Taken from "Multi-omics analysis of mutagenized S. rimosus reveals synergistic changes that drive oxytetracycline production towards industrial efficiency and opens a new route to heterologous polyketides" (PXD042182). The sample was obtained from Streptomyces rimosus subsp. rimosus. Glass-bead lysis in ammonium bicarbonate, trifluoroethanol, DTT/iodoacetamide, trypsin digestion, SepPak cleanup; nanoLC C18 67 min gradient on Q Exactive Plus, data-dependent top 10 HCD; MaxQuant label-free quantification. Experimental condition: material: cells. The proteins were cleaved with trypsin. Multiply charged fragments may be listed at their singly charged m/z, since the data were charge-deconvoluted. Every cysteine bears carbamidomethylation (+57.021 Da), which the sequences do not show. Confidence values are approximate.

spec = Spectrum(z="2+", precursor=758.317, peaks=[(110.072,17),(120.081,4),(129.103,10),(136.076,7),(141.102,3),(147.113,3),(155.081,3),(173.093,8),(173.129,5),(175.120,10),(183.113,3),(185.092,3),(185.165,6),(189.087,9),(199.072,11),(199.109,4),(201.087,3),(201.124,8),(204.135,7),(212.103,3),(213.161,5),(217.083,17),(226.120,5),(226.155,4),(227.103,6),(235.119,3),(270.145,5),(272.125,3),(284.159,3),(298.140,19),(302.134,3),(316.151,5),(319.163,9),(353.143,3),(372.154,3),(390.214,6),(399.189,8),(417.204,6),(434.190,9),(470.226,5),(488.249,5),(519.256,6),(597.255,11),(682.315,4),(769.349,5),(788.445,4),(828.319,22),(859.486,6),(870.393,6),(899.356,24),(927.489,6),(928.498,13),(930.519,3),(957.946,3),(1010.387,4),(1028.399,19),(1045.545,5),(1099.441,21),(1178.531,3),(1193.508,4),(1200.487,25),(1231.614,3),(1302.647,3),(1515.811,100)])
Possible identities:
#1 DTVTAEAACYDDGK (confidence 0.99)
PTMs: only the fixed ones
Theoretical neutral mass: 1514.6195 Da
Protein: Lipoprotein (SRIMR7_16040, A0ABY3Z2C1)
Position in protein: 44-57
Organism: Streptomyces rimosus
Precursor neutral mass: 1514.619 Da
Order not fixed by the main ion series: D1-T2, A8-C9
Peak assignments: 147.113 -> y1 +K; 204.135 -> y2 +G; 319.163 -> y3 +D; 434.190 -> y4 +D; 597.255 -> y5 +Y; 828.319 -> y7 +AC; 899.356 -> y8 +A; 1028.399 -> y9 +E; 1099.441 -> y10 +A; 1200.487 -> y11 +T; 217.083 -> b2 +DT; 316.151 -> b3 +V; 417.204 -> b4 +T; 129.103 -> y1-H2O; 302.134 -> y3-NH3; 1010.387 -> y9-H2O; 199.072 -> b2-H2O; 298.140 -> b3-H2O; 399.189 -> b4-H2O; 470.226 -> b5-H2O; 189.087 -> a2; 155.081 -> internal TA-H2O; 173.093 -> internal TA; 173.129 -> internal TV-CO; 183.113 -> internal TV-H2O; 201.087 -> internal AE; 201.124 -> internal TV; 272.125 -> internal AEA; 136.076 -> immonium Y